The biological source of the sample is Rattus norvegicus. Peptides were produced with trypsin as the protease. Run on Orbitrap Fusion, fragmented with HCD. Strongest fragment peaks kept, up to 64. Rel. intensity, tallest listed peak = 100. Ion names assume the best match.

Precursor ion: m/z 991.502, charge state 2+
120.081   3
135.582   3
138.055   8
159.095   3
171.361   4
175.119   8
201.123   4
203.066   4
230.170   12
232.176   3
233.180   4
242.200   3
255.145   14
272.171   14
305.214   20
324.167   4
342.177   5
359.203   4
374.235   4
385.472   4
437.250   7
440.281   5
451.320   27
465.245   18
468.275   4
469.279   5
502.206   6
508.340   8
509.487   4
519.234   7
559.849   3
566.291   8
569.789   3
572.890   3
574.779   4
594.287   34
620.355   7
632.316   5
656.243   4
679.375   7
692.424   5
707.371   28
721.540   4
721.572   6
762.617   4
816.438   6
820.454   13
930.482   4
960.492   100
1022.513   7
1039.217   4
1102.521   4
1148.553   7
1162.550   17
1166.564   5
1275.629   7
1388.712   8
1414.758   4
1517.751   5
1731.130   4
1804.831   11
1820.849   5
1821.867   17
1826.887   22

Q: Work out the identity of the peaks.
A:
| m/z | ion |
|---|---|
| 175.119 | y1+ |
| 201.123 | internal LS |
| 203.066 | internal SD |
| 255.145 | y2-NH3+ |
| 272.171 | y2+ |
| 305.214 | tag ion |
| 342.177 | y3-NH3+ |
| 359.203 | y3+ |
| 437.250 | a1+ |
| 465.245 | b1+ |
| 502.206 | y4-NH3+ |
| 519.234 | y4+ |
| 566.291 | a2+ |
| 594.287 | b2+ |
| 632.316 | y5+ |
| 679.375 | a3+ |
| 707.371 | b3+ |
| 816.438 | y7+ |
| 820.454 | b4+ |
| 960.492 | y9+ |
| 1022.513 | b6+ |
| 1148.553 | b8-H2O+ |
| 1162.550 | y11+ |
| 1166.564 | b8+ |
| 1275.629 | y12+ |
| 1388.712 | y13+ |
| 1517.751 | y14+ |

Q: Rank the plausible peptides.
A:
1. (tmtpro)-C(cam)ELLSDGSLAIC(cam)SPR - 99%